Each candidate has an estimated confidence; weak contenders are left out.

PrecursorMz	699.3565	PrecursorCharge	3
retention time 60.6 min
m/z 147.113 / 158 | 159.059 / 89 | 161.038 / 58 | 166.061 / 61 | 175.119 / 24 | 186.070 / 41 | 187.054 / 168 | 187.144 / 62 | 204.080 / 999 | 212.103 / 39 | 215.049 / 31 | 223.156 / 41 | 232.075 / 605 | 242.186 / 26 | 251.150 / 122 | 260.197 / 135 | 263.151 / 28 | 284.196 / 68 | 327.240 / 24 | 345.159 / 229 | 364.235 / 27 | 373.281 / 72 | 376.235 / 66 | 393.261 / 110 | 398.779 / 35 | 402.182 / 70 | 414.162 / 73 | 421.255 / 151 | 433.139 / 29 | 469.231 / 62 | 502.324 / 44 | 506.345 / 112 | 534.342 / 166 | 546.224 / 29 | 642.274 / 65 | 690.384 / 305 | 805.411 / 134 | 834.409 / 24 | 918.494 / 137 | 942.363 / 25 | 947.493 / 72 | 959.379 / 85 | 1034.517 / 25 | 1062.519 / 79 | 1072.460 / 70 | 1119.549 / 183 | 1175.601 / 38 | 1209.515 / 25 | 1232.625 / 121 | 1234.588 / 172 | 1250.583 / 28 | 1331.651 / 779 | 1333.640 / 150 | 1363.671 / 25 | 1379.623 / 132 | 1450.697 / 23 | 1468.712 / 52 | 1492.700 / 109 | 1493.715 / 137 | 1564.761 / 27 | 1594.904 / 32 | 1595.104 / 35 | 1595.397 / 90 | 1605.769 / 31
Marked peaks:
147.113 → y1
260.197 → y2
373.281 → y3
187.144 → y3++
502.324 → y4
690.384 → y6
805.411 → y7
918.494 → y8
1234.588 → y11
1331.651 → y12
1468.712 → y13
232.075 → b2
345.159 → b3
402.182 → b4
242.186 → y2-H2O
1450.697 → y13-H2O
1564.761 → y14-NH3
204.080 → a2
212.103 → int PN
223.156 → int IH-CO
251.150 → int IH
284.196 → int LGI
364.235 → int IIH
414.162 → int PNSD
421.255 → int GIIH
433.139 → int DGME
642.274 → int PNSDID
Leading candidate: C[Carbamidomethyl]ALGIIHPNSDIDGMEILK (0.99)
Error: +1.7 ppm; Cleavages seen: 13 of 18; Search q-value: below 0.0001; Precursor neutral mass: 2095.048 Da; Order not fixed by the main ion series: C1-A2, N9-D11, G14-M15

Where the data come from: Source species: Schistosoma mansoni. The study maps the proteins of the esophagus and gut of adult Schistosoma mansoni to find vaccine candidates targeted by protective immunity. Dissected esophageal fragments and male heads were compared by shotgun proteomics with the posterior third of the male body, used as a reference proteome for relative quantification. The sample: material: esophageal fragment; time: adult, 45 days after mouse infection. Proteins were cut into peptides with trypsin.